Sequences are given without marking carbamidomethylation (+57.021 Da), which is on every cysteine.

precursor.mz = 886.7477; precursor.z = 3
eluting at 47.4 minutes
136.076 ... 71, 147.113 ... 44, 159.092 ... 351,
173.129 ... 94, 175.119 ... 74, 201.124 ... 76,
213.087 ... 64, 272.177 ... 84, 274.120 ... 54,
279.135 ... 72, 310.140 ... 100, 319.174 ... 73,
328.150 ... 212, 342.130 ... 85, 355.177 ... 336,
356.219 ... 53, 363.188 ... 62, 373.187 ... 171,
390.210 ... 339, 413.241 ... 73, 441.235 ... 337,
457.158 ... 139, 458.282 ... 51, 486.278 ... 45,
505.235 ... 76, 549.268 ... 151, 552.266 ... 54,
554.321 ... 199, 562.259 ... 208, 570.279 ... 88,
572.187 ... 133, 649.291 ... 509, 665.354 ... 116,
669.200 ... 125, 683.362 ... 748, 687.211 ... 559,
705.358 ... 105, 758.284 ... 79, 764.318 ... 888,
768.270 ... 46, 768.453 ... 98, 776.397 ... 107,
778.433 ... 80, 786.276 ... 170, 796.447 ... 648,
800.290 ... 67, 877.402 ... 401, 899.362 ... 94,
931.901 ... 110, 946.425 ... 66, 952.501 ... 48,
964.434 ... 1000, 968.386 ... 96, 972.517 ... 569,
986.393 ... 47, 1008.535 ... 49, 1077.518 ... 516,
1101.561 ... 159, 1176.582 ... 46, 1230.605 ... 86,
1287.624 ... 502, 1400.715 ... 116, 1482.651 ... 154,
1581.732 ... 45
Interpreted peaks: y1 at 175.12 | y3 at 319.17 | y4 at 390.21 | y5 at 505.24 | y6 at 562.26 | y7 at 649.29 | y8 at 764.32 | y9 at 877.40 | y10 at 964.43 | y11 at 1077.52 | y12 at 1176.58 | y18^2 at 931.90 | b3 at 328.15 | b4 at 441.24 | b5 at 554.32 | b6 at 683.36 | b7 at 796.45 | b9 at 1008.54 | b13 at 1482.65 | b14 at 1581.73 | y4-17 at 373.19 | y10-18 at 946.43 | b3-18 at 310.14 | b6-18 at 665.35 | b7-18 at 778.43 | a4 at 413.24 | a7 at 768.45 | int LS-28 at 173.13 | int LS at 201.12 | int PD at 213.09 | int PDE at 342.13 | int EII at 356.22 | int PDED at 457.16 | int PDEDD at 572.19 | int PDEDDD at 687.21
Proposed sequence: PTEIIEIPDEDDDVLSIDSGDAGSR
ID confidence: firm, 99%
Theoretical neutral mass: 2657.2192 Da | Share of listed intensity explained: 69% | Organism: Homo sapiens | Order taken from the database: P1-E3, P8-D9, E10-D13, G23-S24

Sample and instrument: Sample organism: Homo sapiens. The digestion used trypsin. Ion dissociation was performed by HCD.